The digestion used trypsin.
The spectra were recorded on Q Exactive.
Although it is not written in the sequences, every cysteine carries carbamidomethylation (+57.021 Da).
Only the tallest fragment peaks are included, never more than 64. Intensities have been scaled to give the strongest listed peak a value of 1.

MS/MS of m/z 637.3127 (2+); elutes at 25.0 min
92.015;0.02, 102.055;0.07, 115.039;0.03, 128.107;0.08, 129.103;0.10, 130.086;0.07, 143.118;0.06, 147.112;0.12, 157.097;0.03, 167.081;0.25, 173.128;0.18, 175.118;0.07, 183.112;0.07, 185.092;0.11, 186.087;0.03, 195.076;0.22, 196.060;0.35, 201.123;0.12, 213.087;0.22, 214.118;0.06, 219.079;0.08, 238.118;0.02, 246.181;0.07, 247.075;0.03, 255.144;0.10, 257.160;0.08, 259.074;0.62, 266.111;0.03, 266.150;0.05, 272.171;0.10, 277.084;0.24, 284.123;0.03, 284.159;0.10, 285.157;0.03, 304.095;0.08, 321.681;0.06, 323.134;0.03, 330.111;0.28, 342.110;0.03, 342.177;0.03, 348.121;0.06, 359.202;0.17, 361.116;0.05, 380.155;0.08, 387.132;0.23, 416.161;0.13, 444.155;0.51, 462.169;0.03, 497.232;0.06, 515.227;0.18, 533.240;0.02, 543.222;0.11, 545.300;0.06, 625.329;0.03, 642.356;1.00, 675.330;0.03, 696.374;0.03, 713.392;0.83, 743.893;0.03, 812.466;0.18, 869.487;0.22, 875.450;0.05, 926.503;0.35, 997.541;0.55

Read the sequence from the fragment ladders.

For the precursor at m/z 637.3127 in charge state 2+, the neutral mass is 1272.611 Da.

y-ion ladder, read starting at the C-terminus, from H2O plus a proton (19.018):
y1 175.118: +156.100 = R
y2 272.171: +97.053 = P
y3 359.202: +87.031 = S
y? 545.300: +186.098 = a gap consistent with W, or S + V
y? 642.356: +97.056 = P
y? 713.392: +71.036 = A
y? 812.466: +99.074 = V
y? 869.487: +57.021 = G
y? 926.503: +57.016 = G
y? 997.541: +71.038 = A
MH+ - last y ion: 276.08 = a gap consistent with E + M(+15.99)

b ions in order from the N-terminus, measured from a proton (1.007):
b2 277.084: +276.077 = a gap consistent with E + M(+15.99)
b3 348.121: +71.037 = A
b? 462.169: +114.048 = tentatively N, or G + G

Result: [gap 276.077]AGGVAP[gap 186.098]SPR, incomplete where a mass is shown.

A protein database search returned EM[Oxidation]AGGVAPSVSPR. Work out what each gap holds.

EM[Oxidation] weighs 276.078, for the gap of 276.077.
SV weighs 186.100, for the gap of 186.098.
Peptide mass: 1272.613 Da (calculated).

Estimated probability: 99%
Peak annotations: y6 (642.36), y7 (713.39), b2-H2O (259.07), y11 (997.54), b5-H2O (444.16), y10 (926.50), b3-H2O (330.11), internal PS-H2O (167.08), b2 (277.08), b4-H2O (387.13), y9 (869.49), b2-CH4SO (213.09), y8 (812.47), y3 (359.20), internal PS (185.09), b6-H2O (543.22), internal PSV (284.16), internal GV-CO (129.10), y2-NH3 (255.14), y2 (272.17), internal M[Oxidation]A (219.08), a1 (102.06), y1 (175.12), internal GGV (214.12), y6++ (321.68), y5 (545.30), b6-CH4SO (497.23), b3 (348.12), internal PSV-H2O (266.15), b3-CH4SO (284.12), internal GV (157.10), internal AGGV (285.16), internal AGG (186.09), y3-NH3 (342.18), b5 (462.17), y6-NH3 (625.33)